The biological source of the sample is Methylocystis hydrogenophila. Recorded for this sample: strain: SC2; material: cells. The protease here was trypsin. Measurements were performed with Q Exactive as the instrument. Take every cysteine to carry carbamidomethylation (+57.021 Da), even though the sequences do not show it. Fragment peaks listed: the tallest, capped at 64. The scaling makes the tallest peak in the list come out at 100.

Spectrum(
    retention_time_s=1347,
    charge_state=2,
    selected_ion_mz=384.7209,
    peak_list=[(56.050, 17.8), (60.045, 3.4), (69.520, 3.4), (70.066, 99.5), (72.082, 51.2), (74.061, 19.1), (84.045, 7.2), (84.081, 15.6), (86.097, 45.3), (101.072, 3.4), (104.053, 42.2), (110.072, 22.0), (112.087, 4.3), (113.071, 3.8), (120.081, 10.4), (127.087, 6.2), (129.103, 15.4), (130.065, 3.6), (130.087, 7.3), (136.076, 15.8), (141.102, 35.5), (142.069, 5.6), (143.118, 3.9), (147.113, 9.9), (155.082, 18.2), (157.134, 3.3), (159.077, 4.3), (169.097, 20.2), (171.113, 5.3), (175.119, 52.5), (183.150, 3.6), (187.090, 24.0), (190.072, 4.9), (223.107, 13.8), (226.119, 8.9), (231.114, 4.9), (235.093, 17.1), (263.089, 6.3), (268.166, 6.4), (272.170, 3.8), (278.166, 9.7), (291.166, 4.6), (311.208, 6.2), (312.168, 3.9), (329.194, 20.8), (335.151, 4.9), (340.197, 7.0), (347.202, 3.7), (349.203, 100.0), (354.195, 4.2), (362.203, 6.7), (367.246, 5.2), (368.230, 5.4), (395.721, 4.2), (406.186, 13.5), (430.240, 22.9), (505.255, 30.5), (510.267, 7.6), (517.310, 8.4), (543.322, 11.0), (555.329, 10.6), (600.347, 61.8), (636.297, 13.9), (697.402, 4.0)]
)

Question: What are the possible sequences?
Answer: APGLTPGR, probability 99%

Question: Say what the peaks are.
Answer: y7++ = 349.203; immonium P = 70.066; y6 = 600.347; y1 = 175.119; immonium L/I = 86.097; a2 = 141.102; y4 = 430.240; y3 = 329.194; b2 = 169.097; immonium T = 74.061; int. PG = 155.082; y5 = 543.322; b3 = 226.119; y7-H2O++ = 340.197; int. PGL = 268.166; int. PG-CO = 127.087; int. GL = 171.113; immonium R-NH3 = 112.087; y7 = 697.402; y3-NH3 = 312.168; int. GL-CO = 143.118; y5++ = 272.170

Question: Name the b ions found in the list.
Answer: b2 and b3.